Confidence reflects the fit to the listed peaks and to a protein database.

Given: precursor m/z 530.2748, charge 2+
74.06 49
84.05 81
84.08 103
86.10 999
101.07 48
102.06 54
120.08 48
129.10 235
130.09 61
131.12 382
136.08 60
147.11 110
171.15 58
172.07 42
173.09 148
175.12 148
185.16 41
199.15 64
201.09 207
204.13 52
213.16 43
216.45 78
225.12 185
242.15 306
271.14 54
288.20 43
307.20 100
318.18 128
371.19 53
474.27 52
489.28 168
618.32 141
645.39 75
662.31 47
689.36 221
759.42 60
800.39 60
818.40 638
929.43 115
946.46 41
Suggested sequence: LQEAESNLR (99%)
Modifications: none; Theoretical neutral mass: 1058.5356 Da; Precursor mass error: -0.6 ppm; Share of listed intensity explained: 65%; Backbone bonds with an ion: 7 of 8; Observed mass: 1058.535 Da
Identified fragments: immonium L/I = 86.10, y7 = 818.40, b2 = 242.15, y6 = 689.36, EA internal = 201.09, b2-17 = 225.12, y4 = 489.28, EA-28 internal = 173.09, y1 = 175.12, y5 = 618.32, y8-17 = 929.43, immonium E-18 = 84.05, y7-18 = 800.39, immonium E = 102.06, b3 = 371.19, immonium Q = 101.07, y2 = 288.20, y8 = 946.46

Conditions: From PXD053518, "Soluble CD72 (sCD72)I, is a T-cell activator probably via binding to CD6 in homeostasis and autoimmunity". Source organism: Homo sapiens. Sample details: material: activated CD4+ T cells; clinical group: healthy; extract: anti-V5 immunoprecipitation, in-gel tryptic digest. The sample was digested using trypsin. Fragmentation: HCD; instrument: Q Exactive HF.